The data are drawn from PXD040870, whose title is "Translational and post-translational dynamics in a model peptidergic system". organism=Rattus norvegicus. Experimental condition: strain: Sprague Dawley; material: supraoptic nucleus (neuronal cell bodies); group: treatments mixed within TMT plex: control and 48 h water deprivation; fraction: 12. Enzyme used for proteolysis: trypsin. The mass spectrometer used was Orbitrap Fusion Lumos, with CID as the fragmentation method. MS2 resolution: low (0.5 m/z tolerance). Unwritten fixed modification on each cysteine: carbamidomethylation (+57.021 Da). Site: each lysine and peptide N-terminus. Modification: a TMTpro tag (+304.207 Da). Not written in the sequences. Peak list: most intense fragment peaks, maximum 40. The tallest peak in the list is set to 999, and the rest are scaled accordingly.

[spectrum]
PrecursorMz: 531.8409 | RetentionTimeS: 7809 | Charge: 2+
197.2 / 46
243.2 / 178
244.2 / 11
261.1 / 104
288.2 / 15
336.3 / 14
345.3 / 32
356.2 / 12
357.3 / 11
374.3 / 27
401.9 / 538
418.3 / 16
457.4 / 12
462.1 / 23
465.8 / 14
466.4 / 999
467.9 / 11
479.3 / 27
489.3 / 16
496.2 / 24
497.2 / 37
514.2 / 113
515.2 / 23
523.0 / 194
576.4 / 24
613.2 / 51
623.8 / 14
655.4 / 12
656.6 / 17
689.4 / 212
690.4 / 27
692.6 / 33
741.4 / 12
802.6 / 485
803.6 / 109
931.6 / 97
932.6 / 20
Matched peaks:
802.6  b5
689.4  b4
523.0  precursor-H2O 2+
243.2  y2-H2O
803.6  b5 M+1
261.1  y2
931.6  b6
690.4  b4 M+1
374.3  y3
576.4  b3
932.6  b6 M+1
418.3  b1
489.3  b2
Match: IASLLEI (prob. 70%); alternatively LASLIEI (prob. 20%); alternatively LASLLEL (prob. 5%)
I/L variants: identical fragment masses.